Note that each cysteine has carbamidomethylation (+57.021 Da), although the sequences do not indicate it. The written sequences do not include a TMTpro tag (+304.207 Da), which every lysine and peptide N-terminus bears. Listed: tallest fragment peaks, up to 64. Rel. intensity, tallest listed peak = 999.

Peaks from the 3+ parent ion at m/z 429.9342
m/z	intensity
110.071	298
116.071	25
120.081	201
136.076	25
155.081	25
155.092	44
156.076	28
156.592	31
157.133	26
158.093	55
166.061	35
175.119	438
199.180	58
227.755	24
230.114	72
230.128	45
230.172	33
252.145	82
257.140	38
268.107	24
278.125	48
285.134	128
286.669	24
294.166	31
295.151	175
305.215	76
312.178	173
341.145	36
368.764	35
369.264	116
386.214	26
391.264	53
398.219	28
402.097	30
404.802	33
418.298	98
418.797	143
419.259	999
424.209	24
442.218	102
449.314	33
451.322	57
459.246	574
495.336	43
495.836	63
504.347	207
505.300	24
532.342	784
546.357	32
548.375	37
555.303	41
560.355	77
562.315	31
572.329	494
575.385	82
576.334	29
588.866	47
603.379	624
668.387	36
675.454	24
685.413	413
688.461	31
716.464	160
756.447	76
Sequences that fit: {"NLALIFHR": 0.99}
Modified residues: only the fixed ones | Formula: C54[13C]7H99N15[15N]2O13 | Monoisotopic mass: 1286.7784 Da | Measured neutral mass: 1286.781 Da | Peptide ends: one end was not made by the enzyme | Order taken from the database: none
Assignments: [(175.119, "y1"), (312.178, "y2"), (156.592, "y2²⁺"), (459.246, "y3"), (230.128, "y3²⁺"), (572.329, "y4"), (286.669, "y4²⁺"), (685.413, "y5"), (756.447, "y6"), (419.259, "b1"), (532.342, "b2"), (603.379, "b3"), (716.464, "b4"), (158.093, "y1-NH3"), (294.166, "y2-H2O"), (295.151, "y2-NH3"), (442.218, "y3-NH3"), (555.303, "y4-NH3"), (668.387, "y5-NH3"), (391.264, "a1"), (504.347, "a2"), (575.385, "a3"), (257.140, "int(FH-CO)"), (285.134, "int(FH)"), (398.219, "int(IFH)"), (110.071, "imm(H)"), (120.081, "imm(F)"), (305.215, "whole tag")]

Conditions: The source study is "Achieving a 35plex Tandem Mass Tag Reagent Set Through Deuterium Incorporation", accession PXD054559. The biological source of the sample is Homo sapiens. The peptides come from proteins digested with trypsin. The experiment used HCD for fragmentation.